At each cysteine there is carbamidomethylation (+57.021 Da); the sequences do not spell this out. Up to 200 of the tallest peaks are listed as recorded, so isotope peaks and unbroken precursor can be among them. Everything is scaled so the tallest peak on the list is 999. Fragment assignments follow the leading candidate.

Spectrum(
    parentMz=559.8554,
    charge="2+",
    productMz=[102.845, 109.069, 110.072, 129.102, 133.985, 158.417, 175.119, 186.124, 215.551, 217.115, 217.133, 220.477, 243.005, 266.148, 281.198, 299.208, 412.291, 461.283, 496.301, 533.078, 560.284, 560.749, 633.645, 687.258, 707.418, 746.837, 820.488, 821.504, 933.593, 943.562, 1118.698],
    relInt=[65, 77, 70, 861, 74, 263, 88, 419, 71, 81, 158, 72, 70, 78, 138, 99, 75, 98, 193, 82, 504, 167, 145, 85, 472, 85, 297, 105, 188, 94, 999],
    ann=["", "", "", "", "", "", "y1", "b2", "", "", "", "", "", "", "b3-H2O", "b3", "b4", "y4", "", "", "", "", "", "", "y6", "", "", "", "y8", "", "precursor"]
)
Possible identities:
- GKILFVGTKR - 0.99
Formula: C52H91N15O12
Calculated mass: 1117.6972 Da
Intensity explained: 41%
Backbone bonds with an ion: 5 of 9
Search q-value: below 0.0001
Species: Escherichia coli
Measured neutral mass: 1117.696 Da
Order not shown by the fragments: G1-K2, F5-V6, G7-K9

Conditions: Species: Escherichia coli. Protease for the digest: trypsin. Acquisition was done on Q Exactive Plus. Multiply charged fragments may be listed at their singly charged m/z, since the data were charge-deconvoluted.